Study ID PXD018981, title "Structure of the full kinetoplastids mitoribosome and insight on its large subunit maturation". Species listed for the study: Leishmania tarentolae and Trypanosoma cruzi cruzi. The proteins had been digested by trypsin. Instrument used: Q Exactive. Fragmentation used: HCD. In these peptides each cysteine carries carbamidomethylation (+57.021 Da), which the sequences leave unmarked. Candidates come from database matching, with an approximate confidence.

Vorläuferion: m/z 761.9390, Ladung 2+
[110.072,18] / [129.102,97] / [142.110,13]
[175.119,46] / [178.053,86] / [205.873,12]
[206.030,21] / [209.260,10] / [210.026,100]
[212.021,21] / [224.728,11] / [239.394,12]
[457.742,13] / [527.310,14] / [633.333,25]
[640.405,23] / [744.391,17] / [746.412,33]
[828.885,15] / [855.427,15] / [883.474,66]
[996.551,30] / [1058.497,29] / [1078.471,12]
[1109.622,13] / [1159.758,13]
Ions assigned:
- y1+ +R, 175.12
- y5+, 633.33
- y6+ +L, 746.41
- y7+ +H, 883.47
- y8+ +L, 996.55
- y9+ +L, 1109.62
- b5+, 527.31
- b6+ +L, 640.41
- imm H, 110.07
Match: VKGELLHLTQQTR 95%
Modifications: none
Elemental formula: C66H115N21O20
Theoretical neutral mass: 1521.8627 Da
Precursor error: +0.5 ppm
Cleavages seen: 6 of 12
Taxon: Leishmania tarentolae
Neutral mass: 1521.863 Da
Order not fixed by the main ion series: V1-E4, T9-T12